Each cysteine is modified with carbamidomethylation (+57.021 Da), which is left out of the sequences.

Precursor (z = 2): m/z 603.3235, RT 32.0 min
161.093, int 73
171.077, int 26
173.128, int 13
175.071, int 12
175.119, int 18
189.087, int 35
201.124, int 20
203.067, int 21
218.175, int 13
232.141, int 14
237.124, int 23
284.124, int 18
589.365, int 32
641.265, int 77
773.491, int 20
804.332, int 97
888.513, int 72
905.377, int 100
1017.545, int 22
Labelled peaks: 589.365 y5, 773.491 y7 +AI, 888.513 y8 +D, 1017.545 y9 +E, 189.087 b2 +TS, 171.077 b2-H2O, 161.093 a2
Candidates:
- TSEDAINSIKK (confidence 90%)
Elemental formula: C50H88N14O20
Calculated monoisotopic mass: 1204.6299 Da
Precursor mass error: +2.1 ppm
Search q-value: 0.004
From protein: Thiazole synthase (thiG, A0T103)
Protein positions: 28-38
Neutral mass: 1204.632 Da
Order not fixed by the main ion series: T1-S2, A5-I6, N7-K11

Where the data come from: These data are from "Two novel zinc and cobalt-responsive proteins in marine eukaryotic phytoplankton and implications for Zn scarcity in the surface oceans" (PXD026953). Experimental condition: organism: Thalassiosira pseudonana; strain: CCMP1335; material: whole cells; treatment: cobalt added (no zinc); time: log phase; medium: EDTA-buffered trace metal seawater medium. The peptides result from digestion with trypsin. The instrument in this experiment was Q Exactive.